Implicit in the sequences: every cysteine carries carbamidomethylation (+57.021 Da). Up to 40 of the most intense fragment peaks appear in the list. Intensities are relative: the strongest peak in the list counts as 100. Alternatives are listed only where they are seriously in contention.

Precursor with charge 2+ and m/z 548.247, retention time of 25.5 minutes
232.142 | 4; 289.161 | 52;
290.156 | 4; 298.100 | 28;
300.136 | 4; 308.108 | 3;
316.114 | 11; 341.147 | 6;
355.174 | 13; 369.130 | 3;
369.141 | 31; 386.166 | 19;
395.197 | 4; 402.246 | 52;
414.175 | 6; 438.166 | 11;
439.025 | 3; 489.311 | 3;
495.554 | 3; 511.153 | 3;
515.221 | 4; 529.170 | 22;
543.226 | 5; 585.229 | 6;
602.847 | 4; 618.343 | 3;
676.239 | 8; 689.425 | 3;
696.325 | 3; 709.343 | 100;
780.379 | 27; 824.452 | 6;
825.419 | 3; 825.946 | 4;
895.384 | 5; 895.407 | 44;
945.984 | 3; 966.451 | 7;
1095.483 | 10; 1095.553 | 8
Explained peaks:
232.142	y2 +GR
289.161	y3 +G
402.246	y4 +I
709.343	y6 +CF
355.174	y6 2+
780.379	y7 +A
895.407	y8 +D
966.451	y9 +A
316.114	b3 +EAD
298.100	b3-H2O
369.141	b4-H2O
529.170	b5-H2O
676.239	b6-H2O
1095.483	p
308.108	int(CF)
Peptide call: EADACFIGGR - high, 99%
Chemical formula: C45H70N14O16S
Backbone bonds with an ion: 7 of 9
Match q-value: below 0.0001
Protein's organism: Caulobacter vibrioides
Measured neutral mass: 1094.479 Da

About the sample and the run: The sample was obtained from Caulobacter vibrioides NA1000. Digestion enzyme: trypsin. The instrument used was timsTOF Pro.